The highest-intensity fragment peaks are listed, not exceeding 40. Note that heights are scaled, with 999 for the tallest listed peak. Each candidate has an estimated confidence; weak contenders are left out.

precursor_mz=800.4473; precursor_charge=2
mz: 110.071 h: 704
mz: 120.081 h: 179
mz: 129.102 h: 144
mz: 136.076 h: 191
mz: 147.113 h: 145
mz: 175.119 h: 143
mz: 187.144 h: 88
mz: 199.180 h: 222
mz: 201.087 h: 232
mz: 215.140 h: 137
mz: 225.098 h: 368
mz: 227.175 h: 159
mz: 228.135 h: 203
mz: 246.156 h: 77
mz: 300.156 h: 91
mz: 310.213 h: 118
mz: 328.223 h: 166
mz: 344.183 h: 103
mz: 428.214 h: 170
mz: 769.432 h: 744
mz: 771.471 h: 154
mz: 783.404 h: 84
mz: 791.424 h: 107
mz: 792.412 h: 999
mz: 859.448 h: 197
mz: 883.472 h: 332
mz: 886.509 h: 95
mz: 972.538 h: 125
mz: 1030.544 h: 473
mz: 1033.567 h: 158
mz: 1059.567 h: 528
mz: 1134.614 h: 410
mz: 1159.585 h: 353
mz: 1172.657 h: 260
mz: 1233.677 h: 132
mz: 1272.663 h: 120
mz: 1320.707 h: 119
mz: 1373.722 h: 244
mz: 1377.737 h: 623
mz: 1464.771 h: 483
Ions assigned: 175.12: y1 | 246.16: y2 | 769.43: y8 | 883.47: y9 | 1030.54: y10 | 1159.59: y11 | 1272.66: y12 | 1373.72: y13 | 227.18: b2 | 328.22: b3 | 310.21: b3-H2O | 199.18: a2 | 344.18: internal-TLE | 120.08: imm(F)
Candidate: IITLEFNPANAAVAR - 99%
Theoretical neutral mass: 1598.8780 Da
Matched intensity: 33%
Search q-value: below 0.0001
Precursor neutral mass: 1598.880 Da
Stretches of unproven order: P8-V13
Probable co-eluting peptide: AEVQISIDANEAIVK/2 at m/z 800.43, with 147.11: y1 | 201.09: b2 | 300.16: b3 | 428.21: b4 | 859.45: y8 | 972.54: y9 | 1059.57: y10 | 1172.66: y11

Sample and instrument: The sample originates from Scophthalmus maximus. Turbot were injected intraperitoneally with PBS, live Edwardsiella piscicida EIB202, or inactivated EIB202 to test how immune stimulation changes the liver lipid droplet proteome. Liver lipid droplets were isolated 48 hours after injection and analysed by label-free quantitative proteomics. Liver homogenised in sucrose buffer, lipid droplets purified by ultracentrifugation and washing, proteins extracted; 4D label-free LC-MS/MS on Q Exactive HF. Conditions of this sample: material: liver lipid droplets; time: 48 hours post-injection; treatment: PBS injection (control). The proteins were cleaved with trypsin. Instrument used: Q Exactive HF. Fragmentation used: HCD.